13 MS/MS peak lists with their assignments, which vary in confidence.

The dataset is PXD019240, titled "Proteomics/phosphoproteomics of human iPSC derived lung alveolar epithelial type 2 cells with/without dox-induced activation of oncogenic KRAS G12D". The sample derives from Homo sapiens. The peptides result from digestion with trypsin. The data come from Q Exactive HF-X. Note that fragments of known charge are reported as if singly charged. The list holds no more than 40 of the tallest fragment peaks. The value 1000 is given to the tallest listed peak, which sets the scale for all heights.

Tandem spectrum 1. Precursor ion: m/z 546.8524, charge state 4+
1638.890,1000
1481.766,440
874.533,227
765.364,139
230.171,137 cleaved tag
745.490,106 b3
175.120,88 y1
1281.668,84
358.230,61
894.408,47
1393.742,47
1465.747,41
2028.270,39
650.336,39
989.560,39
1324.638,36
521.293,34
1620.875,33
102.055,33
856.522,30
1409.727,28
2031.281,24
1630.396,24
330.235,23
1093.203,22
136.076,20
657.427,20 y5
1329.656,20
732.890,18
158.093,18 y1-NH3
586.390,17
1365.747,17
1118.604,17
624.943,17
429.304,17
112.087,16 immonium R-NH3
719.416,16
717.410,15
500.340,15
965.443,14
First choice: (tmt)-GK(tmt)TK(tmt)PLNTVRNLR
Probability: 55%

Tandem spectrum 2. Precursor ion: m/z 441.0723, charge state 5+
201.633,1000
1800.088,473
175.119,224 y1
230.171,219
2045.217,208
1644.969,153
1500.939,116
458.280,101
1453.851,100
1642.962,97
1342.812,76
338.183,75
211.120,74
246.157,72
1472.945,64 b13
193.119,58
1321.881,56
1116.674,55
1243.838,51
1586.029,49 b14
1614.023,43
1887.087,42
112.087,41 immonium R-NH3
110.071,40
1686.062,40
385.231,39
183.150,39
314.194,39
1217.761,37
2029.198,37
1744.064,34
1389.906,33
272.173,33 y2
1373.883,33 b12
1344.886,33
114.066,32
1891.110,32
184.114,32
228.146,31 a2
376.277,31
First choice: (ac)-RGRELPLVLLALVLC(cam)LAPR
Probability: 35%

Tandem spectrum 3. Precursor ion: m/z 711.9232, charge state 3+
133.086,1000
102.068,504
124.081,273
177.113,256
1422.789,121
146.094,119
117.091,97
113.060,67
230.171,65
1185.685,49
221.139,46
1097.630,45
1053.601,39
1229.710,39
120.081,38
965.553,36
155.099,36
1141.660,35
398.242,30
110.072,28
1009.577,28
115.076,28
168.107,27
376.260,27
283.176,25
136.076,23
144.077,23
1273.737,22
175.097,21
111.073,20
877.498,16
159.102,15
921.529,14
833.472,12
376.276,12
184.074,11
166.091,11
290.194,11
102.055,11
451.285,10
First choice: no confident match

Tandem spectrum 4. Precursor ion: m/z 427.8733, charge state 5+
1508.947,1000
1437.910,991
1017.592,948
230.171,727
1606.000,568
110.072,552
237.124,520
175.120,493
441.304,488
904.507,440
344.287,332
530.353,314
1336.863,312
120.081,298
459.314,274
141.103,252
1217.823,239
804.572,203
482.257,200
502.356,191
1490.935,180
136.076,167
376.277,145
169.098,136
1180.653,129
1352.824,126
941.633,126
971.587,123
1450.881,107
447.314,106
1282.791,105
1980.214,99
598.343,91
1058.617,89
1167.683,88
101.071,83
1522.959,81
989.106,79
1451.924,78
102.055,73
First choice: no reliable match

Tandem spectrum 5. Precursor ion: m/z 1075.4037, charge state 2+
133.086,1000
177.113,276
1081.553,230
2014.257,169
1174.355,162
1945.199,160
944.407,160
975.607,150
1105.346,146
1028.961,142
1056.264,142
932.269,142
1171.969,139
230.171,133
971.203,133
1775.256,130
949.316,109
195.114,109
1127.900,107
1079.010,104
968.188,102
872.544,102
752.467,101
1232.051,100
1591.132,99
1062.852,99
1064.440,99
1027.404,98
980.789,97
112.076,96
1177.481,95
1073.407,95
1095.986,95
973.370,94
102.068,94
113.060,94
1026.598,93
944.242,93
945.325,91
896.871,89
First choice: unidentified

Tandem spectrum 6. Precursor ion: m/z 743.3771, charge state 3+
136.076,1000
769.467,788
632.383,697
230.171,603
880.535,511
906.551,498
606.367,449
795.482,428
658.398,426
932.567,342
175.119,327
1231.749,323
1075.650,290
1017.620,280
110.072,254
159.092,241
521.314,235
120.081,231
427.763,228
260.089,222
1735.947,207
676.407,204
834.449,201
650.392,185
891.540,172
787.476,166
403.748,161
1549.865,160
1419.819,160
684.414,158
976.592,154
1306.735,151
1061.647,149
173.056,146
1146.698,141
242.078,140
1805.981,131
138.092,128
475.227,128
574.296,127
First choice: no reliable match

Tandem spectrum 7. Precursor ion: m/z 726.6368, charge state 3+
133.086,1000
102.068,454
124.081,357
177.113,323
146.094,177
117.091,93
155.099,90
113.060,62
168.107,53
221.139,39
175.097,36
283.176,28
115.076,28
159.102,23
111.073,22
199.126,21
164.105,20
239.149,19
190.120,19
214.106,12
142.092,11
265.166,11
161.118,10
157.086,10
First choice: none found

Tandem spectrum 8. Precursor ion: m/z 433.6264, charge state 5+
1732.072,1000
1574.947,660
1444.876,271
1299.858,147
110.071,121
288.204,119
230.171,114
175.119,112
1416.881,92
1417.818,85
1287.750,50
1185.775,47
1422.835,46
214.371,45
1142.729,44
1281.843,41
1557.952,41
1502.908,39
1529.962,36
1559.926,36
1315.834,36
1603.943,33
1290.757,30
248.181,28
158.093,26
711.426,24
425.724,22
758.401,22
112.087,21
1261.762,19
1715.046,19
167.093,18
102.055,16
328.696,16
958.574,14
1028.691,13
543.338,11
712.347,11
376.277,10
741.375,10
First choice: no peptide assigned

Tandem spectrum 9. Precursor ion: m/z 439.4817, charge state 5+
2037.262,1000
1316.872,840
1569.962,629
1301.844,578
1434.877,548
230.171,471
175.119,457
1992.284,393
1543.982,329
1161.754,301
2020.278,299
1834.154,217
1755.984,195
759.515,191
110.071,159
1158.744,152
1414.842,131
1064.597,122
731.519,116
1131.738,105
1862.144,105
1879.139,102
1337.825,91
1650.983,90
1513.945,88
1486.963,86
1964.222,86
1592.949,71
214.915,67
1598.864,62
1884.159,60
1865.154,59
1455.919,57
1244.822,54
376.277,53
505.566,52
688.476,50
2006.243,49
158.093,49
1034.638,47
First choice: none found

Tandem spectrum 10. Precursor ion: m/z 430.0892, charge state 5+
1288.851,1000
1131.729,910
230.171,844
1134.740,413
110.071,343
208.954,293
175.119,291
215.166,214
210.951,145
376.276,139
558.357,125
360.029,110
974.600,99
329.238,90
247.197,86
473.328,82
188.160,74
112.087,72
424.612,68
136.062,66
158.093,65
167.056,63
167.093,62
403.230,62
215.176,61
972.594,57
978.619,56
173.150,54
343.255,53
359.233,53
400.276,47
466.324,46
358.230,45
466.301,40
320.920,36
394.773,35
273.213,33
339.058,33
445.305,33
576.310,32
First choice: unassigned

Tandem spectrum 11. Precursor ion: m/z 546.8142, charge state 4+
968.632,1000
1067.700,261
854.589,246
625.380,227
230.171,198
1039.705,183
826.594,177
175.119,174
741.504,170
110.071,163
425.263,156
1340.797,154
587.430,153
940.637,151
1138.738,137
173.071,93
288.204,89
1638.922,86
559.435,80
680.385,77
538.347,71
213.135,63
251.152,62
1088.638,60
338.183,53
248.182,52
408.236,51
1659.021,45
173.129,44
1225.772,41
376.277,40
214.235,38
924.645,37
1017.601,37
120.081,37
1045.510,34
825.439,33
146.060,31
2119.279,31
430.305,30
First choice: unassigned

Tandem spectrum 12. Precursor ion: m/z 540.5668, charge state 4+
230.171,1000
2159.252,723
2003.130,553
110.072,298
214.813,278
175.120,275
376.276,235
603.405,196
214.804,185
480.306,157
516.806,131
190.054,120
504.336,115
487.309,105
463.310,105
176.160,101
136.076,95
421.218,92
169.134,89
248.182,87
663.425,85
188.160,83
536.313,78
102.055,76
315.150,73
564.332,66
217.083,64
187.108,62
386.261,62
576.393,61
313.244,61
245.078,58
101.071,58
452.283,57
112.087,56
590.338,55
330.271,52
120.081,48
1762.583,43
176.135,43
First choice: unidentified

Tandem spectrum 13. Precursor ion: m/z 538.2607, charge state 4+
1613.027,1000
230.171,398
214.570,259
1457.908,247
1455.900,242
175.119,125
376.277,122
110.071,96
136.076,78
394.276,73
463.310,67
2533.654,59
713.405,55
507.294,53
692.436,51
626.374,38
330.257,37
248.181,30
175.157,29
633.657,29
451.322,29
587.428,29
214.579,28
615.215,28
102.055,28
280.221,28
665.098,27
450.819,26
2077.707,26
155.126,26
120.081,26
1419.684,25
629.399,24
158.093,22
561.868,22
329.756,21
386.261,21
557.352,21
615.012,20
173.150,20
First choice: unassigned